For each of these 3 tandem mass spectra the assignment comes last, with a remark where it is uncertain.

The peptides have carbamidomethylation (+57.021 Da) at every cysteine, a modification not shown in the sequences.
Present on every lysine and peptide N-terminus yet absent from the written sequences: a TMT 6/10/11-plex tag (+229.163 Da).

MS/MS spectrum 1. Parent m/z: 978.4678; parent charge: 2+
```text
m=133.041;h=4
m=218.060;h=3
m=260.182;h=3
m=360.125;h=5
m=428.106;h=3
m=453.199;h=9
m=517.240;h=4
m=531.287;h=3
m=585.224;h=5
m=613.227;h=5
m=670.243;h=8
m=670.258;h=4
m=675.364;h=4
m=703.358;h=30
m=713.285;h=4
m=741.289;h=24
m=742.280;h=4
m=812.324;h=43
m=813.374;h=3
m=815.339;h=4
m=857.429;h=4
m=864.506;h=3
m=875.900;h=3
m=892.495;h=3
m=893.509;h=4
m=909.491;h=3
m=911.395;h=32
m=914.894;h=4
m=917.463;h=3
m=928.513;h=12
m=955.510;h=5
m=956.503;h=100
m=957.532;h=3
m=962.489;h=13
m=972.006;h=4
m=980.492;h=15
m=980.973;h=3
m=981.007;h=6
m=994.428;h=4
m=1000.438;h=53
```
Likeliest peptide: M(+15.99)TPQPGVPPEECGAAVA
Chance of being right: 35%
Other contenders: another sequence or form [65%]
Observed mass: 1954.921 Da
Fragment annotation: 133.041 imm(C(cam)), 218.060 internal CG, 453.199 internal PPEE, 613.227 internal PPEEC, 703.358 b4, 857.429 b6, 928.513 a7, 956.503 b7, 1000.438 y10

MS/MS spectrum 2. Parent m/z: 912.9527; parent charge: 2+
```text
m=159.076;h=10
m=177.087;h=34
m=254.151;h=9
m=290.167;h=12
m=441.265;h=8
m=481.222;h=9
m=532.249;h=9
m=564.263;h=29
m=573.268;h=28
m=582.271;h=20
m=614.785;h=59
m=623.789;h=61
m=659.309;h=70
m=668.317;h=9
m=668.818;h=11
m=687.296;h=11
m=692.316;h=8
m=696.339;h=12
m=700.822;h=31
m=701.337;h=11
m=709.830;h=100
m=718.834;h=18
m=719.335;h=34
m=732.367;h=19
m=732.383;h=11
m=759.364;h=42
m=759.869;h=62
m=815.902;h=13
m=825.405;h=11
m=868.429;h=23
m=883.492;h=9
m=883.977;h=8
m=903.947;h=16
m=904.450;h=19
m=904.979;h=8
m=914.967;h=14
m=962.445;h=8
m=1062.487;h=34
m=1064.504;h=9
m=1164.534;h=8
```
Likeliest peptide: TNDTAGDGTTTATVLSA
Chance of being right: 90%
Modified residues: only the fixed ones; Elemental formula: C71[13C]4H126N19[15N]O32; Share of listed intensity explained: 16%; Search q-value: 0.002; Protein: Uncharacterized protein (HaLaN_12736, A0A699ZAR4); Observed mass: 1823.891 Da; Residues whose order the peaks leave open: T1-A5, G6-T9, T10-V14, S16-A17
Fragment annotation: 159.076 y2-H2O, 177.087 y2, 290.167 y3, 732.367 b5, 903.947 p-H2O++, 904.450 p-NH3++, 1062.487 b9

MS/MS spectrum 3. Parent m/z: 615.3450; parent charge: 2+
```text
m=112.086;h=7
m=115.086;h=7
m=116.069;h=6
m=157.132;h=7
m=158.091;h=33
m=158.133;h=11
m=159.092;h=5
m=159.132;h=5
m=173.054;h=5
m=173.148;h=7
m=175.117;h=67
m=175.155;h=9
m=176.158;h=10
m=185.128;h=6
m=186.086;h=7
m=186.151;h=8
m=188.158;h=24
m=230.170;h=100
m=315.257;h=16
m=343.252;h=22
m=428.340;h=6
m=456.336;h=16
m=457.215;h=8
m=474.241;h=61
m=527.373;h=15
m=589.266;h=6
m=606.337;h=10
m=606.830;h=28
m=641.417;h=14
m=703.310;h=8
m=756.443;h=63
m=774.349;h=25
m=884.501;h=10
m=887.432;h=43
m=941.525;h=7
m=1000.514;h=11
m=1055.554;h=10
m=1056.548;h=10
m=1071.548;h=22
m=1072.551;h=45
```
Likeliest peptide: IIANDQGNR
Chance of being right: 99%
Modified residues: only the fixed ones; Elemental formula: C48[13C]4H89N16[15N]O17; Share of listed intensity explained: 78%; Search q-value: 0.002; Observed mass: 1228.675 Da; Residues whose order the peaks leave open: none
Fragment annotation: 112.086 imm(R-NH3), 157.132 internal IA-CO, 158.091 y1-NH3, 175.117 y1, 185.128 internal IA, 186.086 internal AN, 230.170 tag ion, 315.257 a1, 343.252 b1, 428.340 a2, 456.336 b2, 457.215 y4-NH3, 474.241 y4, 527.373 b3, 589.266 y5, 606.337 p-H2O++, 606.830 p-NH3++, 641.417 b4, 703.310 y6, 756.443 b5, 774.349 y7, 884.501 b6, 887.432 y8, 941.525 b7, 1055.554 b8, 1056.548 b8 iso1

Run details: EVs isolated from culture medium; proteins extracted with an exosome protein kit, reduced with DTT, alkylated with iodoacetamide, trypsin digested, C18 desalted, TMT labelled, HPLC fractionated, LC-MS/MS, MaxQuant. Sample conditions: organism: Haematococcus pluvialis; material: extracellular vesicles from culture medium; treatment: high light (350 µmol/m2/s) and sodium acetate (45 mM) stress; extract: exosome protein extraction kit, tryptic peptides; method: TMT labelling, HPLC fractionation, LC-MS/MS. Cleavage enzyme: trypsin.